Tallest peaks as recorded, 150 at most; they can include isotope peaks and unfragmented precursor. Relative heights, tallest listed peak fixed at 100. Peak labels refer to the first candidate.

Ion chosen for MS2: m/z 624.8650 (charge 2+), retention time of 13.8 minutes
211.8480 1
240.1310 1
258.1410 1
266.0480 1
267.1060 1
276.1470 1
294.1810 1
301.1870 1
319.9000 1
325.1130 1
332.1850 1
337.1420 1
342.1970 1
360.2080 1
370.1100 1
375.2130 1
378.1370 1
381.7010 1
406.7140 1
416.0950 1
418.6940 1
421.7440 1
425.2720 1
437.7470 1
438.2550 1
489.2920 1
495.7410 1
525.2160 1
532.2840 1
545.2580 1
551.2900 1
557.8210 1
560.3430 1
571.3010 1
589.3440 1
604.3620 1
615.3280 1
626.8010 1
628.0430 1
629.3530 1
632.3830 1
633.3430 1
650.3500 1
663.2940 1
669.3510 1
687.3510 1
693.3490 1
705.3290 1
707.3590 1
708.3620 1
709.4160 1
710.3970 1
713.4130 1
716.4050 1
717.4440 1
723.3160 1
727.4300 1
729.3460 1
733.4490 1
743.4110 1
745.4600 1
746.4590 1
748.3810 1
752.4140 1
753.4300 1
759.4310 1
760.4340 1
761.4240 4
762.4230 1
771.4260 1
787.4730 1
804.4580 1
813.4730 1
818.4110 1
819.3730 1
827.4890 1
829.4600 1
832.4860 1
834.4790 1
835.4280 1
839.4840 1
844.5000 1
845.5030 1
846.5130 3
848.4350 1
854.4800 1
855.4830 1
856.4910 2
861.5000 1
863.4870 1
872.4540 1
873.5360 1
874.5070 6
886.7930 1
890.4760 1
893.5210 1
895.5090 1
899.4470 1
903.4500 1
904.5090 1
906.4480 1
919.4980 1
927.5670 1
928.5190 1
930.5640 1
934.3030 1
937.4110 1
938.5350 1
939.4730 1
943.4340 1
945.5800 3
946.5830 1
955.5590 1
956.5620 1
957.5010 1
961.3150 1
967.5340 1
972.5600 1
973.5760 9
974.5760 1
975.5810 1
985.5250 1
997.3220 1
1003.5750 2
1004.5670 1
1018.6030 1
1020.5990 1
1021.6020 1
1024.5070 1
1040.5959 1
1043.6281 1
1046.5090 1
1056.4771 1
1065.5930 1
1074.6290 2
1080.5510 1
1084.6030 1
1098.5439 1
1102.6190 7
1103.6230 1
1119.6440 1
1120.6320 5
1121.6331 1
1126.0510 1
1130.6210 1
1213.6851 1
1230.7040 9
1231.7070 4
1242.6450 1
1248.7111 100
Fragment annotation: precursor = 1248.7111 | b8 = 973.5760 | b9 = 1102.6190 | b7 = 874.5070 | b6 = 761.4240 | a8 = 945.5800 | a7 = 846.5130 | b7-H2O = 856.4910 | a9 = 1074.6290 | y6 = 717.4440 | b8 13C = 974.5760 | b6-H2O = 743.4110 | b9-H2O = 1084.6030 | b8-H2O = 955.5590 | b8 13C2 = 975.5810 | a8 13C = 946.5830 | y2-H2O = 258.1410 | b4 = 532.2840 | b6 13C = 762.4230 | b9 13C = 1103.6230 | y7 = 873.5360 | y9^2+ = 560.3430 | internal IVE = 342.1970 | b8-H2O 13C = 956.5620
Rank 1: EVFRTKIVEK, probability 99%
Modified residues: none
Molecular formula: C57H97N15O16
Share of listed intensity explained: 72%
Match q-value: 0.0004
Species: Homo sapiens
Observed mass: 1247.715 Da
Order not shown by the fragments: V2-F3, T5-K6

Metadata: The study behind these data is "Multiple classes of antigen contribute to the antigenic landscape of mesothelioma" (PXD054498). Species: Homo sapiens. Recorded for this sample: material: pleural effusion cells; clinical group: epithelioid malignant pleural mesothelioma; extract: HLA class I peptides (W6/32 immunoprecipitation). These are peptides measured without any protease digest. For these measurements the instrument was Bruker Daltonics timsTOF series.